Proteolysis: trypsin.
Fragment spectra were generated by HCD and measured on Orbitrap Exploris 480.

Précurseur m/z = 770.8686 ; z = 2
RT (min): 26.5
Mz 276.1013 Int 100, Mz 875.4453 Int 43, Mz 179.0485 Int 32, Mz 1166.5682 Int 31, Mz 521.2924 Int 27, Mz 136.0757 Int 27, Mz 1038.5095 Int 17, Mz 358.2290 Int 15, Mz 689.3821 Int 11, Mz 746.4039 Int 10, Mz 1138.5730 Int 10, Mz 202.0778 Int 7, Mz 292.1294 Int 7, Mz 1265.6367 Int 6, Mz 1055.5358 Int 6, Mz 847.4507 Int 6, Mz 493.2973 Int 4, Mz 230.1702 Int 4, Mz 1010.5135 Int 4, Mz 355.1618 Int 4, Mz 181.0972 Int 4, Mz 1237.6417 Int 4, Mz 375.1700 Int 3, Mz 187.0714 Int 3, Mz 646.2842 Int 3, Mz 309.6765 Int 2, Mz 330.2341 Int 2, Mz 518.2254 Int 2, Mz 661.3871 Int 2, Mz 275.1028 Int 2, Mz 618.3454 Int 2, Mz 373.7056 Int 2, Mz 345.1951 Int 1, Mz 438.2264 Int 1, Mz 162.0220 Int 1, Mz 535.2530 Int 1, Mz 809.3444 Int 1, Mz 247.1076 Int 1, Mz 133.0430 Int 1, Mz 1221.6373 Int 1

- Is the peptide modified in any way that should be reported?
  Yes. What should be reported: a TMT 6/10/11-plex tag on the N-terminus and carbamidomethylation on C11.

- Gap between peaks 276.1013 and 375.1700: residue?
  The step is 99.0687; valine (V) has residue mass 99.0684 and matches it.

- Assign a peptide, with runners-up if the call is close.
  (+229.16)-QYPAGEYQVPC(+57.02)
Probability: 99%
Not ruled out: none in contention

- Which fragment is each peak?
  {"imm(C(cam))": 133.0430, "imm(Y)": 136.0757, "y1": 179.0485, "GE internal": 187.0714, "cleaved tag": 230.1702, "y2": 276.1013, "YQ internal": 292.1294, "a1": 330.2341, "PAGE internal": 355.1618, "b1": 358.2290, "y3": 375.1700, "a2": 493.2973, "PAGEY internal": 518.2254, "b2": 521.2924, "b3": 618.3454, "PAGEYQ internal": 646.2842, "a4": 661.3871, "b4": 689.3821, "b5": 746.4039, "a6": 847.4507, "b6": 875.4453, "a7": 1010.5135, "b7": 1038.5095, "a8": 1138.5730, "b8": 1166.5682, "a9": 1237.6417, "b9": 1265.6367}

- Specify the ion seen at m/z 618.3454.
  m/z 618.3454 is due to b3, that is, the first 3 residues (QYP), charge 1+.

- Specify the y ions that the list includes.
  y1, y2 and y3.